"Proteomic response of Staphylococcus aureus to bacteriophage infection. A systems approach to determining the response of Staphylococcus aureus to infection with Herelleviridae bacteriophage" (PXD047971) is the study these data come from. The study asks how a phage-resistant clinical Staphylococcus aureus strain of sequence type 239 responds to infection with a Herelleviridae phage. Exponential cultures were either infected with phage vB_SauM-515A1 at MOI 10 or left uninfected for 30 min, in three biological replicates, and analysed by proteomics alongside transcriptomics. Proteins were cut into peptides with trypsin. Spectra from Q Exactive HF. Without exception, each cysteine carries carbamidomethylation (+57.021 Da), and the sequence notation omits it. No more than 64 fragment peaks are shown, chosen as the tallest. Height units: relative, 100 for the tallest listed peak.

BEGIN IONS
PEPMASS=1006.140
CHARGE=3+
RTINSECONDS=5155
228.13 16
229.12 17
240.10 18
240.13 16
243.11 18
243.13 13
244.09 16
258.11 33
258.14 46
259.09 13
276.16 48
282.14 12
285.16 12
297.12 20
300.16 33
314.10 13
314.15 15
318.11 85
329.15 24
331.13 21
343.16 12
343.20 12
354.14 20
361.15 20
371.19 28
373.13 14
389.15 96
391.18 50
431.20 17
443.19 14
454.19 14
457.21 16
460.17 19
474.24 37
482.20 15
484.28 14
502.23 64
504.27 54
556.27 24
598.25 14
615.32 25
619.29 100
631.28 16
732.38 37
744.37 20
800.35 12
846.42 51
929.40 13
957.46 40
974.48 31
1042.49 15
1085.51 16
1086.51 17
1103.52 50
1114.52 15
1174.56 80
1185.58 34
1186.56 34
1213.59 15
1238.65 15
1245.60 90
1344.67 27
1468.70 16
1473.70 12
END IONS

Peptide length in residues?
The peptide is 28 residues long.

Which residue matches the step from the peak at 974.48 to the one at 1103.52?
The separation is 129.04, consistent with glutamate (E) at residue mass 129.04.

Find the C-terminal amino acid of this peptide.
Lysine [K].

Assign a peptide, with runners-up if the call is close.
MADAILEGQQGVSNEEVAAEQNIDLDEK (0.99)

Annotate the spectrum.
mz,ion
228.13,internal NI
229.12,internal EV
240.10,internal EQ-H2O
243.11,internal QN
243.13,internal LE
244.09,internal NE
258.11,internal EQ
258.14,y2-H2O
259.09,internal EE
276.16,y2
285.16,internal QGV
300.16,internal DAI
314.15,internal GQQ
318.11,b3
329.15,internal AEQ
331.13,internal SNE
343.16,internal NID
361.15,a4
371.19,internal ADAI
373.13,internal NEE
389.15,b4
391.18,y3
443.19,internal EGQQ
460.17,internal SNEE
474.24,a5
502.23,b5
504.27,y4
615.32,b6
619.29,y5
732.38,y6
744.37,b7
846.42,y7
957.46,y8-NH3
974.48,y8
1085.51,y9-H2O
1086.51,y9-H2O isotope
1103.52,y9
1114.52,b11
1174.56,y10
1213.59,b12
1245.60,y11
1344.67,y12
1473.70,y13

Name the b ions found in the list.
b3, b4, b5, b6, b7, b11 and b12.

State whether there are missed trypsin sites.
None were missed.

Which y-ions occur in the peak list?
y2, y3, y4, y5, y6, y7, y8, y9, y10, y11, y12 and y13.